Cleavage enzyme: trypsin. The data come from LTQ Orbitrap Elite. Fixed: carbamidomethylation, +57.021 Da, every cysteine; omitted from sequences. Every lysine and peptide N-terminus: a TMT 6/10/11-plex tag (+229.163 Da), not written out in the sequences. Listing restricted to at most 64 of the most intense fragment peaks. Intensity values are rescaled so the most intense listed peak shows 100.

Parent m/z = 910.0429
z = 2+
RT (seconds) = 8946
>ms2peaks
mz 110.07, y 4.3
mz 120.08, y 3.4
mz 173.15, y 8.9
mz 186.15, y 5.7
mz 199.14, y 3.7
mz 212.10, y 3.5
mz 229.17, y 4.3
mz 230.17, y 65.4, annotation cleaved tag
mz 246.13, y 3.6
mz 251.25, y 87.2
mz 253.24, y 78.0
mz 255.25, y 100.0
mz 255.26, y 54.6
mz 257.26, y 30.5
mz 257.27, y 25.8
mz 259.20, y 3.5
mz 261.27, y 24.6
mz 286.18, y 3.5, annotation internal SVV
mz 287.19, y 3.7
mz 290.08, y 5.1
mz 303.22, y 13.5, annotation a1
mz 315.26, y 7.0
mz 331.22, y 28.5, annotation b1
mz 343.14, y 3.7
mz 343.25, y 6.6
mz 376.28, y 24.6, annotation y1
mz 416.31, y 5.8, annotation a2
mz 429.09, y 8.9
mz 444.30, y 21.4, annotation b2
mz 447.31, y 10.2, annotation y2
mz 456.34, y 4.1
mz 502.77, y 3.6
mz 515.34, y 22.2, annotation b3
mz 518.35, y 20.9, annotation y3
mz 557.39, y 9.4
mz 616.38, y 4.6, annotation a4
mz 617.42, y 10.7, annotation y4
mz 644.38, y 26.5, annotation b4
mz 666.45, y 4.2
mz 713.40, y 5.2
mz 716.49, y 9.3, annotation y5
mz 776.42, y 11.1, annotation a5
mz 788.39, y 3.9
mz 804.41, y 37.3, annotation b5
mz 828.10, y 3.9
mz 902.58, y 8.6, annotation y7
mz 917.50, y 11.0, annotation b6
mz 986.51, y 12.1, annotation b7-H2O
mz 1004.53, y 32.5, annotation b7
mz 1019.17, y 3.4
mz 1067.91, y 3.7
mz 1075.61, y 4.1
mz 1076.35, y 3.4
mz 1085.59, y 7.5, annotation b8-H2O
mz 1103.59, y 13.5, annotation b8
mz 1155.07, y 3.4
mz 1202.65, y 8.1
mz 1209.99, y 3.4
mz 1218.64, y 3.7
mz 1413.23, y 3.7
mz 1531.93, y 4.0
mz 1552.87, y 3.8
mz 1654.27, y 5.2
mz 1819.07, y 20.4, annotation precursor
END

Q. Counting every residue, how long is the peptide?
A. 13 residues.

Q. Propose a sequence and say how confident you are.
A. TLAECISVVVAAK
Match confidence: high, 99%
Next best: none in contention

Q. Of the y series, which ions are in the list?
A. y1, y2, y3, y4, y5 and y7.